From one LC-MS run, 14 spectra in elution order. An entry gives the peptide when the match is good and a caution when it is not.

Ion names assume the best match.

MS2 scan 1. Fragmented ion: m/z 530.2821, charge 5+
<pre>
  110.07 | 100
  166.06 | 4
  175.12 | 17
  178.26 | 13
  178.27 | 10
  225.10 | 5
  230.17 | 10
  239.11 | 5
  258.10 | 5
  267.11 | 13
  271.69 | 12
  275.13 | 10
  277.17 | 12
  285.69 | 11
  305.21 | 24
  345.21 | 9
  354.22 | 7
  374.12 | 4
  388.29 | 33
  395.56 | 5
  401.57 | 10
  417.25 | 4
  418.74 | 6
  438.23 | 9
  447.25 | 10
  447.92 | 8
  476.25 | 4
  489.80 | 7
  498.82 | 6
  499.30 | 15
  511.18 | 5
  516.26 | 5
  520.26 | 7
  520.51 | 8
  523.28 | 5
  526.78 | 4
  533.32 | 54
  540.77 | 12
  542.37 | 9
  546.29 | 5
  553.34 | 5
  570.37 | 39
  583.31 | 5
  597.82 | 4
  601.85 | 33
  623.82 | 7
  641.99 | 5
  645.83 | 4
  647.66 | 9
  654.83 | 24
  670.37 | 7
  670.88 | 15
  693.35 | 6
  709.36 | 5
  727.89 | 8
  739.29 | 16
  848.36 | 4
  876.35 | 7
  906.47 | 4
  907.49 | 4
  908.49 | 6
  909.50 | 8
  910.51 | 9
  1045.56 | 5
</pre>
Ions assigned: 110.07 (H immonium) | 175.12 (y1+) | 225.10 (internal HS) | 239.11 (internal HE-CO) | 267.11 (internal HE) | 275.13 (internal HH) | 277.17 (b2-NH3++) | 285.69 (b2++) | 305.21 (intact tag) | 345.21 (b3-H2O++) | 354.22 (b3++) | 374.12 (internal EDE) | 401.57 (y7+++) | 417.25 (y3+) | 418.74 (b4++) | 447.25 (y8+++) | 476.25 (b5++) | 489.80 (y5++) | 511.18 (internal HEDE) | 523.28 (y10+++) | 533.32 (y6++) | 540.77 (b6++) | 542.37 (a2+) | 546.29 (y4+) | 553.34 (b2-NH3+) | 570.37 (b2+) | 601.85 (y7++) | 645.83 (b8-H2O++) | 647.66 (y13+++) | 654.83 (b8++) | 670.37 (y8++) | 693.35 (y14+++) | 727.89 (y9++) | 906.47 (y12++)
Possible identities: {"K[TMTpro]HHEDEIDHHSK[TMTpro]EIER": "95%"}

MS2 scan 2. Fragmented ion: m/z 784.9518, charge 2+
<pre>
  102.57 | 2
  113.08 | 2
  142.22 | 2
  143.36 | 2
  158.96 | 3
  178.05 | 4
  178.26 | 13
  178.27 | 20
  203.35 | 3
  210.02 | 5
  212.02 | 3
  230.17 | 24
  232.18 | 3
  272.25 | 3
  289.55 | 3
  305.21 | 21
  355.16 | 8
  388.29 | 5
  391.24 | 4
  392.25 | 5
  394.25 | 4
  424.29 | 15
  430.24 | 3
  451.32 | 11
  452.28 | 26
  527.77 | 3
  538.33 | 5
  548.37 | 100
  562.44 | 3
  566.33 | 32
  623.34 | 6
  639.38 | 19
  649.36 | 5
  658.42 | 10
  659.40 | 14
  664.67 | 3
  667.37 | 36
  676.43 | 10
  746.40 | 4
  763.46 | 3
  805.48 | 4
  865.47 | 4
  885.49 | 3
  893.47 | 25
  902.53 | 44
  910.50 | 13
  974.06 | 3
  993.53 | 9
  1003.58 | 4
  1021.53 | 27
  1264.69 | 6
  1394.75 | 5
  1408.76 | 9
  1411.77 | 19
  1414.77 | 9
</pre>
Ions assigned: 305.21 (intact tag) | 355.16 (internal PQ[Deamidated]Q) | 424.29 (a1+) | 451.32 (y1+) | 452.28 (b1+) | 538.33 (a2+) | 548.37 (y2+) | 566.33 (b2+) | 639.38 (a3+) | 649.36 (b3-H2O+) | 658.42 (y3-H2O+) | 659.40 (y3-NH3+) | 667.37 (b3+) | 676.43 (y3+) | 805.48 (y4+) | 865.47 (a5+) | 893.47 (b5+) | 902.53 (y5+) | 993.53 (a6+) | 1003.58 (y6+) | 1021.53 (b6+)
Possible identities: {"[TMTpro]-FNTPQ[Deamidated]QPK[TMTpro]": "99%"}

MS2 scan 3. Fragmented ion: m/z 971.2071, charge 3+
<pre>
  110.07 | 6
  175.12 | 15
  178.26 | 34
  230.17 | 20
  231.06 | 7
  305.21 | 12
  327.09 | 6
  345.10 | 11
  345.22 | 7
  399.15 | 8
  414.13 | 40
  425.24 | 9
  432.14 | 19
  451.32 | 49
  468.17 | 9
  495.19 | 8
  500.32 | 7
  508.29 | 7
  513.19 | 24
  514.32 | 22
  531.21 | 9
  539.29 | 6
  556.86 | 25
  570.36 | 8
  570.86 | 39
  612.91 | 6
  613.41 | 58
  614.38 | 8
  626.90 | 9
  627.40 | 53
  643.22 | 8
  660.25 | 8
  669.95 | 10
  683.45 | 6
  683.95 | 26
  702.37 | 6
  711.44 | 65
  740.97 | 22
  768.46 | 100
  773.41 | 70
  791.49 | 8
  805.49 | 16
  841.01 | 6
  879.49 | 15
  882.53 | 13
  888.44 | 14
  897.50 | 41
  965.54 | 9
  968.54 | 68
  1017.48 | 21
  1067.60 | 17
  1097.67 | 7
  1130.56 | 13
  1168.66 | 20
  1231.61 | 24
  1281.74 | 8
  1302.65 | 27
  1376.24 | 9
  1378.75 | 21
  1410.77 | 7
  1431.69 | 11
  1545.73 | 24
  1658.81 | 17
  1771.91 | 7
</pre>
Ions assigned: 110.07 (H immonium) | 175.12 (y1+) | 305.21 (intact tag) | 345.22 (y3+) | 508.29 (y4+) | 514.32 (b3++) | 570.86 (b4++) | 627.40 (b5++) | 683.95 (b6++) | 702.37 (y6+) | 740.97 (b7++) | 773.41 (y7+) | 805.49 (b8++) | 841.01 (b9++) | 882.53 (b10-H2O++) | 888.44 (y8+) | 965.54 (parent-NH3+++) | 1017.48 (y9+) | 1130.56 (y10+) | 1231.61 (y11+) | 1302.65 (y12+) | 1431.69 (y13+) | 1545.73 (y14+) | 1658.81 (y15+) | 1771.91 (y16+)
Possible identities: {"[TMTpro]-K[TMTpro]H[Oxidation]HLIINEATLEDAGHYAVR": "35%", "[TMTpro]-K[TMTpro]HH[Oxidation]LIINEATLEDAGHYAVR": "35%"}
Localization is not certain.

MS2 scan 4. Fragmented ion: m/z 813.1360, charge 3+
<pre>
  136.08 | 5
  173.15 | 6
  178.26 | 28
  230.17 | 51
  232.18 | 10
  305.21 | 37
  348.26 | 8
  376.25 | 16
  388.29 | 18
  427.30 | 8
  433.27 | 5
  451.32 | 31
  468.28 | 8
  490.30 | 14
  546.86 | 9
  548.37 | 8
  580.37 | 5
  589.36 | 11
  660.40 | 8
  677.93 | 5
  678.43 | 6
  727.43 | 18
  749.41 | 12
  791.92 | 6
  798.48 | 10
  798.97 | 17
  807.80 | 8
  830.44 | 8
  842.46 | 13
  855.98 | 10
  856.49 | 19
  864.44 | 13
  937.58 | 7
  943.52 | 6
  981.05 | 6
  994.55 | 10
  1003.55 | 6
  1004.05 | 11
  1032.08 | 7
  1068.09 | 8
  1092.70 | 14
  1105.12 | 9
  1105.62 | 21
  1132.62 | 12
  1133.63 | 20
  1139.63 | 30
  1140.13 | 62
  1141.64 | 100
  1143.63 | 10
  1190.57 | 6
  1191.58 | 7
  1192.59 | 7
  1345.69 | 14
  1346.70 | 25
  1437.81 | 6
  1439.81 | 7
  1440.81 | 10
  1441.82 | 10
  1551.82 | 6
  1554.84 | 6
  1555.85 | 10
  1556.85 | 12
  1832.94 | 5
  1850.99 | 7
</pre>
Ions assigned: 305.21 (intact tag) | 348.26 (a1+) | 376.25 (b1+) | 451.32 (y1+) | 490.30 (b2+) | 546.86 (b5++) | 580.37 (y2+) | 589.36 (b3+) | 660.40 (b4+) | 727.43 (y3+) | 798.48 (b10++) | 798.97 (b10++ isotope) | 842.46 (y4+) | 855.98 (b11++) | 856.49 (b11++ isotope) | 1092.70 (b5+) | 1345.69 (y9+)
Possible identities: {"[TMTpro]-ANVAK[TMTpro]PGLVDDFEK[TMTpro], carrying a sodium ion in place of a proton (+21.982 Da) at an undetermined site": "90%"}

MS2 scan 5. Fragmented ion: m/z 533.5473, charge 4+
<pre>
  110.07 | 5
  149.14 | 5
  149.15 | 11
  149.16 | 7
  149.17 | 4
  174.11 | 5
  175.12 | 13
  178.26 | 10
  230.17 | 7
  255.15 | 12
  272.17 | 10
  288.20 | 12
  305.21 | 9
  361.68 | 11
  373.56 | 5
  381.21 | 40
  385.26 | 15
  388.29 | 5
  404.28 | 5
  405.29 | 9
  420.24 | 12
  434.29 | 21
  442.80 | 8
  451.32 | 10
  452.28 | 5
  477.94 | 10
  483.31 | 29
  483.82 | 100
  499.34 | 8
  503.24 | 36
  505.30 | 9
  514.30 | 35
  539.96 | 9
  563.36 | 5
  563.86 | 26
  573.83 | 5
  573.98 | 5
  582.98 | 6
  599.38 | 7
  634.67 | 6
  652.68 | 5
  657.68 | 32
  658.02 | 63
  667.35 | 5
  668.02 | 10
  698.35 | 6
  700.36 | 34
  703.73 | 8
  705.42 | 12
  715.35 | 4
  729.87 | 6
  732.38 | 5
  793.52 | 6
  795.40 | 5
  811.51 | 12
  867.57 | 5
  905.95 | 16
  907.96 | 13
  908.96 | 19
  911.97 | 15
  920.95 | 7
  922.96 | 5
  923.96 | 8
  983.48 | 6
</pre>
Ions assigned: 175.12 (y1+) | 255.15 (y2-NH3+) | 272.17 (y2+) | 305.21 (intact tag) | 385.26 (y3+) | 442.80 (b2++) | 452.28 (b1+) | 499.34 (b3++) | 503.24 (y9++) | 514.30 (y4+) | 563.86 (b4++) | 599.38 (b5++) | 700.36 (y6+)
Possible identities: {"[TMTpro]-FK[TMTpro]LEAPDADELPR + a sodium ion in place of a proton (+21.982 Da) (site open)": "90%"}

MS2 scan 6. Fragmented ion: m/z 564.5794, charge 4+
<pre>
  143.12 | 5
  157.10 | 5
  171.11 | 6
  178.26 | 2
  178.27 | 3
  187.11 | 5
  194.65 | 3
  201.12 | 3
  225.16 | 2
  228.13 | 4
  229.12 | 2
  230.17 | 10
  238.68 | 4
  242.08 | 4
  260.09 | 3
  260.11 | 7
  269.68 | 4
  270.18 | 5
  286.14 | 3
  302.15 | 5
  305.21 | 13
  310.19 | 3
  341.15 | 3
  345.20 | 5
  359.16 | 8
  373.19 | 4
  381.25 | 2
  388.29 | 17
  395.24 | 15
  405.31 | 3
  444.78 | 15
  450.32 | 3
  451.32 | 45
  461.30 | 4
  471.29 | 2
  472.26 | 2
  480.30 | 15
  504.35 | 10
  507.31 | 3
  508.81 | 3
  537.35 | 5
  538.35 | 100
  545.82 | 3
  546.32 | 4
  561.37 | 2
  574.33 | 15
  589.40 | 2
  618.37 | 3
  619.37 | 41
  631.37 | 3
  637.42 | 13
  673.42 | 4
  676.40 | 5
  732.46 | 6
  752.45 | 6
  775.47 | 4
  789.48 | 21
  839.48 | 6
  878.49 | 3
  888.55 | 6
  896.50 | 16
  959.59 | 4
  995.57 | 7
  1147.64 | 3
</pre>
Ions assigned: 143.12 (internal IG-CO) | 157.10 (internal GV) | 171.11 (internal IG) | 187.11 (internal VS) | 201.12 (internal DI-CO) | 228.13 (internal GVA) | 229.12 (internal DI) | 242.08 (internal GSD-H2O) | 260.09 (internal GSD) | 260.11 (internal AMG) | 269.68 (y2++) | 270.18 (internal IGV) | 286.14 (internal DIG) | 302.15 (internal VAM) | 305.21 (intact tag) | 310.19 (b3++) | 359.16 (internal VGSD) | 373.19 (internal AMGI) | 395.24 (b5++) | 405.31 (a1+) | 444.78 (b6++) | 451.32 (y1+) | 471.29 (b7-H2O++) | 480.30 (b7++) | 504.35 (b2+) | 538.35 (y2+) | 545.82 (b8++) | 546.32 (y8-NH3++) | 574.33 (b9++) | 619.37 (b3+) | 637.42 (y3+) | 732.46 (b4+) | 752.45 (y4+) | 789.48 (b5+) | 839.48 (y5+) | 878.49 (y6-H2O+) | 888.55 (b6+) | 896.50 (y6+) | 959.59 (b7+) | 995.57 (y7+) | 1147.64 (b9+)
Possible identities: {"K[TMTpro]ADIGVAMGIVGSDVSK[TMTpro]": "90%", "[TMTpro]-KADIGVAMGIVGSDVSK[TMTpro]": "10%"}
Localization is not certain.

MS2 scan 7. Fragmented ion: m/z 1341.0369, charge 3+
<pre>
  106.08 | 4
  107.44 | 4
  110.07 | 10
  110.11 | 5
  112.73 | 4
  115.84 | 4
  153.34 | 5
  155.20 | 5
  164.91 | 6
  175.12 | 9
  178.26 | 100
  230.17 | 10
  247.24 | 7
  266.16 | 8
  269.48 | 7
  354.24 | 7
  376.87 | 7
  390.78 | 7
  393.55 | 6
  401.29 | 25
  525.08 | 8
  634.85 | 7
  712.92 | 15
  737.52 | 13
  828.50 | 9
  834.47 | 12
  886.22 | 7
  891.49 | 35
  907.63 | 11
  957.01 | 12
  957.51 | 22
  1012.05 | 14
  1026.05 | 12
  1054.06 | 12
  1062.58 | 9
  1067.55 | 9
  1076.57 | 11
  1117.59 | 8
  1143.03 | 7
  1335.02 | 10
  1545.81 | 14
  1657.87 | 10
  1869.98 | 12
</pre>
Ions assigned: 110.07 (H immonium) | 175.12 (y1+) | 401.29 (y3+) | 712.92 (b8++) | 737.52 (b1+) | 828.50 (y7+) | 834.47 (b10++) | 891.49 (b11++) | 907.63 (b3+) | 957.01 (b12++) | 957.51 (b12++ isotope) | 1067.55 (b14-NH3++) | 1335.02 (parent-NH3+++) | 1869.98 (y18+)
Possible identities: {"[TMTpro]-K[TMTpro]AVLASMDNENMHTPDIGGQGTTSQAIQDIIR selected as M+1": "90%"}

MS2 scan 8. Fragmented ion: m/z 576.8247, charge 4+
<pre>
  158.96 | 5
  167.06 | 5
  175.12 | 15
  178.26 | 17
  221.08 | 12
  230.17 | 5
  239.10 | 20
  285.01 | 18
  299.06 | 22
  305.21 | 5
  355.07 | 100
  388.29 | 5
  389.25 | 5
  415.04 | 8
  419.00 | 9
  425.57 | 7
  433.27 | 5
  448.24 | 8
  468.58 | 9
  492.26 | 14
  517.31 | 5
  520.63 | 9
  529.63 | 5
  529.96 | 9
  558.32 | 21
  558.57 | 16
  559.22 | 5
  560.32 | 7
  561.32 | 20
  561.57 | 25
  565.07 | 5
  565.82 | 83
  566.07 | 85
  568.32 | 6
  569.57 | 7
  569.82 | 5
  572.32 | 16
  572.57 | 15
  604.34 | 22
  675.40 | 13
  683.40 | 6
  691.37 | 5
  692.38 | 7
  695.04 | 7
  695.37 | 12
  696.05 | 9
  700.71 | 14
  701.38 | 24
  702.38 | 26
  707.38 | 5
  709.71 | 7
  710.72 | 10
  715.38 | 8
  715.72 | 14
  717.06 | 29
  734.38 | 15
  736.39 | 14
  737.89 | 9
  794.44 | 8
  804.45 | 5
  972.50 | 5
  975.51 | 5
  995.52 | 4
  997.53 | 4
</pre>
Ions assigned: 175.12 (y1+) | 305.21 (intact tag) | 389.25 (y3+) | 433.27 (b1+) | 517.31 (y4+) | 572.32 (parent-H2O++++) | 572.57 (parent-NH3++++) | 604.34 (y5+) | 675.40 (b3+) | 737.89 (b7++) | 794.44 (b8++) | 804.45 (b4+)
Possible identities: {"[TMTpro]-QLEEK[TMTpro]EALISQLTR + a calcium ion in place of two protons (+37.947 Da) (site open)": "75%"}

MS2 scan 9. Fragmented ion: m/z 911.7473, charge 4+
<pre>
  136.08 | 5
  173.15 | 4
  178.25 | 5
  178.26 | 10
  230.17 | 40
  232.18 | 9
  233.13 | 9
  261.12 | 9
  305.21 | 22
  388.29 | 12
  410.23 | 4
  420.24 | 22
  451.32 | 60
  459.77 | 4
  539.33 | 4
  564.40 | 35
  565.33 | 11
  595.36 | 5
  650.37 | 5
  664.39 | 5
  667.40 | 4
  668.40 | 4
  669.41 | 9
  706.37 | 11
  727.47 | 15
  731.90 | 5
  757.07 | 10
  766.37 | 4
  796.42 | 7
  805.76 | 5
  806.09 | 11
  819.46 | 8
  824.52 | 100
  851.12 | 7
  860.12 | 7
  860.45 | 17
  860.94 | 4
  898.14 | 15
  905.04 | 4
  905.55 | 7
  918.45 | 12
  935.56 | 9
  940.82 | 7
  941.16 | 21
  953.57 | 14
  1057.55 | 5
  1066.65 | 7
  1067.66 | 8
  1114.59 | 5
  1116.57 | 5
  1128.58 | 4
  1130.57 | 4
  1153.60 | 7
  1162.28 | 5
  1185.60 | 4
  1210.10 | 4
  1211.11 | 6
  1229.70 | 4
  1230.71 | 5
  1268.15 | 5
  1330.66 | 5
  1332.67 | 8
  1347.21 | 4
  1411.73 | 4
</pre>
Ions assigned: 136.08 (Y immonium) | 233.13 (internal PY-CO) | 261.12 (internal PY) | 305.21 (intact tag) | 420.24 (b1+) | 451.32 (y1+) | 564.40 (y2+) | 650.37 (b5++) | 727.47 (y3+) | 731.90 (b6++) | 766.37 (b3+) | 796.42 (b7++) | 805.76 (b11+++) | 806.09 (b11+++ isotope) | 824.52 (y4+) | 860.12 (b12+++) | 860.45 (b12+++ isotope) | 860.94 (b8++) | 905.04 (y9++) | 905.55 (y9++ isotope) | 918.45 (b9++) | 935.56 (y5-H2O+) | 940.82 (b14+++) | 941.16 (b14+++ isotope) | 953.57 (y5+) | 1066.65 (y6+) | 1067.66 (y6+ isotope) | 1229.70 (y7+) | 1230.71 (y7+ isotope)
Possible identities: {"[TMTpro]-DQW[Dioxidation]TK[TMTpro]YEEDK[TMTpro]FYLEPYLK[TMTpro]": "85%"}

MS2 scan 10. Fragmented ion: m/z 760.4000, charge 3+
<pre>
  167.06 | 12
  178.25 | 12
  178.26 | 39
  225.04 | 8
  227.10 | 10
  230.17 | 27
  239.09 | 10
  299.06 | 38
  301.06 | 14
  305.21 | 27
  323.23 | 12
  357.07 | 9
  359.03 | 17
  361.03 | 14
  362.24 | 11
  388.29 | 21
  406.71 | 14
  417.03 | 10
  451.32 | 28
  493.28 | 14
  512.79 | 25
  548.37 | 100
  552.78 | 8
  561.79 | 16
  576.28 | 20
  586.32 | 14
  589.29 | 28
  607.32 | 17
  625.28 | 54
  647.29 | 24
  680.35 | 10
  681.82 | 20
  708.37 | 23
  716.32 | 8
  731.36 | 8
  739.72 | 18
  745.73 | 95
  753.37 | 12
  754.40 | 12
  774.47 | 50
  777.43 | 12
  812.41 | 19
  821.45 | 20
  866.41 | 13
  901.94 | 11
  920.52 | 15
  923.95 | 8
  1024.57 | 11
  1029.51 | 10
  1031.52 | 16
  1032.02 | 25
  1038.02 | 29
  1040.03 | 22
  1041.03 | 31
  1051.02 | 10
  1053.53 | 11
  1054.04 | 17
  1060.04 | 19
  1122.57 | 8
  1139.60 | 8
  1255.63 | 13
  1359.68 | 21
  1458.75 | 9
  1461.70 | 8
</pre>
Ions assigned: 305.21 (intact tag) | 362.24 (b1+) | 406.71 (y4++) | 451.32 (y1+) | 493.28 (b2+) | 512.79 (y6++) | 548.37 (y2+) | 561.79 (y7-NH3++) | 607.32 (b3+) | 680.35 (y9++) | 708.37 (b4+) | 754.40 (parent-H2O+++) | 812.41 (y4+) | 821.45 (b5+) | 920.52 (b6+) | 1024.57 (y6+) | 1139.60 (y7+) | 1255.63 (b9+) | 1359.68 (y9+) | 1458.75 (y10+)
Possible identities: {"[TMTpro]-GMNTLVGYDLVPEPK[TMTpro], carrying a calcium ion in place of two protons (+37.947 Da) at an undetermined site": "90%"}

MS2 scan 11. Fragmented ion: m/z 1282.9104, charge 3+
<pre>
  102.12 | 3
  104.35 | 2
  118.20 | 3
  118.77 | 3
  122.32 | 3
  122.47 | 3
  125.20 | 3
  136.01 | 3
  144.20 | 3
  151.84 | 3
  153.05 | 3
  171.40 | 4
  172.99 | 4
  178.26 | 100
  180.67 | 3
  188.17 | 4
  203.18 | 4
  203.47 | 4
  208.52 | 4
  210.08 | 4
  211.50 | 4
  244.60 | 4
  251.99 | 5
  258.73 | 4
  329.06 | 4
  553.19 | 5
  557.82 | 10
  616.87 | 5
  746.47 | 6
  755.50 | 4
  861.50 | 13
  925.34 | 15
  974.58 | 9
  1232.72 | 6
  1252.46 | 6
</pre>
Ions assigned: 746.47 (b4+) | 861.50 (b5+) | 925.34 (y17++) | 974.58 (b6+) | 1252.46 (y11+)
Possible identities: {"[TMTpro]-LQSLDLSAVAQM[Oxidation]TC[Carbamidomethyl]GTPPGADC[Carbamidomethyl]SESEC[Carbamidomethyl]GGPNC[Carbamidomethyl]R selected as M+1": "55%"}

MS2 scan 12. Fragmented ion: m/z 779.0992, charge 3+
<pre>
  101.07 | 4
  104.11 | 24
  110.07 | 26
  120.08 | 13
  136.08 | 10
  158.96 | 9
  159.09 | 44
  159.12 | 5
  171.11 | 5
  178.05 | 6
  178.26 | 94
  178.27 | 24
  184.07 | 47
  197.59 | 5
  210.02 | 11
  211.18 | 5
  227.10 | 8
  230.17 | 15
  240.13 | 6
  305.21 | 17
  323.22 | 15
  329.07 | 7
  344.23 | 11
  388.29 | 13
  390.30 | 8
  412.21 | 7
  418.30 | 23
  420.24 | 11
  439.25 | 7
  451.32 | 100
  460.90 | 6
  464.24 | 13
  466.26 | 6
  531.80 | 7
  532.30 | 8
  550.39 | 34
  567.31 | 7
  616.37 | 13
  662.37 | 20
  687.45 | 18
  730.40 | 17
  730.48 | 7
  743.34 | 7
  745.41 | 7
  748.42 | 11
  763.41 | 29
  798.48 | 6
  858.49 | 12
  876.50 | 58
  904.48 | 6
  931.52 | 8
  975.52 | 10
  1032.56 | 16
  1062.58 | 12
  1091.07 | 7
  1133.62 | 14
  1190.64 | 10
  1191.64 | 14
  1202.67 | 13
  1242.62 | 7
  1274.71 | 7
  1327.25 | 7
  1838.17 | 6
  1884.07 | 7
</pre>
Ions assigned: 110.07 (H immonium) | 159.09 (W immonium) | 171.11 (internal GL) | 305.21 (intact tag) | 344.23 (y3++) | 390.30 (a1+) | 418.30 (b1+) | 451.32 (y1+) | 466.26 (y5++) | 550.39 (y2+) | 662.37 (b3+) | 687.45 (y3+) | 730.40 (y10++) | 745.41 (b4-H2O+) | 763.41 (b4+) | 798.48 (y4-H2O+) | 858.49 (b5-H2O+) | 876.50 (b5+) | 931.52 (y5+) | 1032.56 (y6+) | 1062.58 (b6+) | 1133.62 (b7+) | 1190.64 (b8+) | 1191.64 (b8+ isotope) | 1202.67 (y8+)
Possible identities: {"[TMTpro]-LEDTLWAGLTDQ[Deamidated]HVK[TMTpro]": "95%"}

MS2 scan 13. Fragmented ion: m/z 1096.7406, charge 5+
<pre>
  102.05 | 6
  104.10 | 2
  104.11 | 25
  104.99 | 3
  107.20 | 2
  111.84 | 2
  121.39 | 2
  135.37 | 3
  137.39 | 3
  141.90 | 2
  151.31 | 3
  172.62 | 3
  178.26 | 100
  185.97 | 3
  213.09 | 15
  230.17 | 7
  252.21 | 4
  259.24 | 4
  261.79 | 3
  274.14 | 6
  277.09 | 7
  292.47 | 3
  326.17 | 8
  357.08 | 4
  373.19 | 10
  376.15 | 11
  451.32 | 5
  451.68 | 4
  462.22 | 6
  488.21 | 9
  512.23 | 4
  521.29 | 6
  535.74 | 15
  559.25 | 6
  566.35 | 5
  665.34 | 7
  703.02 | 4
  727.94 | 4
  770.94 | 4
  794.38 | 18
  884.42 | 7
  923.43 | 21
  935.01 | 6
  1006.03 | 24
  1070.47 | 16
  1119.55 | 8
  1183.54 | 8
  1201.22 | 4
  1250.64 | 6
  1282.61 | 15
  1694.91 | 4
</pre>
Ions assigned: 102.05 (E immonium) | 326.17 (internal PVE) | 373.19 (internal PFQ) | 376.15 (internal PDY) | 451.32 (y1+) | 488.21 (internal PFQD) | 521.29 (b2+) | 559.25 (internal PFQDA) | 566.35 (y2+) | 665.34 (b4+) | 770.94 (y8++) | 794.38 (b5+) | 923.43 (b6+) | 1006.03 (y12++) | 1070.47 (b7+) | 1119.55 (b8-CH4SO+) | 1183.54 (b8+) | 1282.61 (b9+)
Possible identities: {"[TMTpro]-SESGEEM[Oxidation]LVPFQDAPVEVEENTELPDYLPEDESPTK[TMTpro]EQDK[TMTpro] selected as M+1": "80%", "[TMTpro]-SESGEEM[Oxidation]LVPFQDAPVEVEEN[Deamidated]TELPDYLPEDESPTK[TMTpro]EQDK[TMTpro]": "5%"}
Either deamidation, or the instrument picked a heavier isotope.

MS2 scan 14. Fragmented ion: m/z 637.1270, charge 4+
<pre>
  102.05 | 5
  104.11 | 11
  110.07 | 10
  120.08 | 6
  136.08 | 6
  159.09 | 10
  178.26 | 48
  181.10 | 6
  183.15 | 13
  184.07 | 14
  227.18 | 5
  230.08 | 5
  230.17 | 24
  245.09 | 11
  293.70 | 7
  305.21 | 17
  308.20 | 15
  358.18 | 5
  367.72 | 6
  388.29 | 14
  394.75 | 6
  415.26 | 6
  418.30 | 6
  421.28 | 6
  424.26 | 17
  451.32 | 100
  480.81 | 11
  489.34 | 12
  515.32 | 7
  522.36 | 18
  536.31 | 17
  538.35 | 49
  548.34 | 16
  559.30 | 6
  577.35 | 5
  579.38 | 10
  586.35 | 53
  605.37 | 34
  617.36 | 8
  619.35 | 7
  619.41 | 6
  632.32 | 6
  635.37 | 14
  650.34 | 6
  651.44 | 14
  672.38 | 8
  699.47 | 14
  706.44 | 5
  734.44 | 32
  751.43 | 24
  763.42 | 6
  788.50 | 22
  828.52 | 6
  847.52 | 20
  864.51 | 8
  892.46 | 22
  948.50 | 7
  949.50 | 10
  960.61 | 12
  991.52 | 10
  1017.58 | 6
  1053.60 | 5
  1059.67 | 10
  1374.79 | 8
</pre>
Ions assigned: 102.05 (E immonium) | 159.09 (W immonium) | 227.18 (internal LL) | 230.08 (internal DGG) | 305.21 (intact tag) | 308.20 (internal PPI) | 367.72 (b4++) | 415.26 (b5-H2O++) | 421.28 (internal PPII) | 424.26 (b5++) | 451.32 (y1+) | 480.81 (b6++) | 522.36 (y2+) | 536.31 (internal PPIID) | 548.34 (b2+) | 577.35 (y9-H2O++) | 579.38 (y3+) | 586.35 (y9++) | 617.36 (b3-H2O+) | 635.37 (b3+) | 706.44 (a4+) | 734.44 (b4+) | 751.43 (y5+) | 847.52 (b5+) | 864.51 (y6+) | 960.61 (b6+) | 1059.67 (b7+) | 1374.79 (b9+)
Possible identities: {"K[TMTpro]DSVLLVWEPPIIDGGAK[TMTpro]": "98%"}

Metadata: Derived from Mus musculus. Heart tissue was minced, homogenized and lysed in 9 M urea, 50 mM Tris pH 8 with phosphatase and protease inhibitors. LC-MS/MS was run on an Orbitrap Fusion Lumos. Sample conditions: material: heart. Protease for the digest: trypsin. These are HCD spectra acquired on Orbitrap Fusion Lumos.